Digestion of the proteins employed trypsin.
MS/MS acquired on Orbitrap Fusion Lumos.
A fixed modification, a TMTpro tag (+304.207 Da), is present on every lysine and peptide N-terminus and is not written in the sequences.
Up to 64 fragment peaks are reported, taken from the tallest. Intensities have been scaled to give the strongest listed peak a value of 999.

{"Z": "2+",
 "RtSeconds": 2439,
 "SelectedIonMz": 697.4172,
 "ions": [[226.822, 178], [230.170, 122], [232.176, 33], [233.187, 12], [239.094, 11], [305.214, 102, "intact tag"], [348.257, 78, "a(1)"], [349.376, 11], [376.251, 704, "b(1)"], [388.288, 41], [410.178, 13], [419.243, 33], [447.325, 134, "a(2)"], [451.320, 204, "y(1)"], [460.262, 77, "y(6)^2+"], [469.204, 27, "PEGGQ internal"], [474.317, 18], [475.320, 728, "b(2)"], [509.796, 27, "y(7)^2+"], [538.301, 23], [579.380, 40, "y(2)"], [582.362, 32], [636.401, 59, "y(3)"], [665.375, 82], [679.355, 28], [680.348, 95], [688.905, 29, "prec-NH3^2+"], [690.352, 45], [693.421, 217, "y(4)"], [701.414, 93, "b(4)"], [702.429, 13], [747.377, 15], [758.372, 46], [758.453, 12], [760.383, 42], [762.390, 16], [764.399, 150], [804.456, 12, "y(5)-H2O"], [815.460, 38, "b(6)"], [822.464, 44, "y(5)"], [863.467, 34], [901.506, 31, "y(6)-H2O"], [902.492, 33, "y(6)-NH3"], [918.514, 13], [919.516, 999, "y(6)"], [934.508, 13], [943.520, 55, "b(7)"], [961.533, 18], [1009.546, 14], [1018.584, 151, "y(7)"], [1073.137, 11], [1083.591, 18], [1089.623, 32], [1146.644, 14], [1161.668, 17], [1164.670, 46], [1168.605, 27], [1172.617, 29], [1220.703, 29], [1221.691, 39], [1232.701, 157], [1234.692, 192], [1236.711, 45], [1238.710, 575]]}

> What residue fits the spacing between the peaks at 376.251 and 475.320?
The difference is 99.069, which corresponds to valine (V), residue mass 99.068.

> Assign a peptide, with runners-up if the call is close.
AVPEGGQK, probability 0.99

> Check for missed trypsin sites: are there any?
Zero missed sites.

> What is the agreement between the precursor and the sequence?
Using the theoretical m/z of 697.4184, one obtains an error of -1.7 ppm.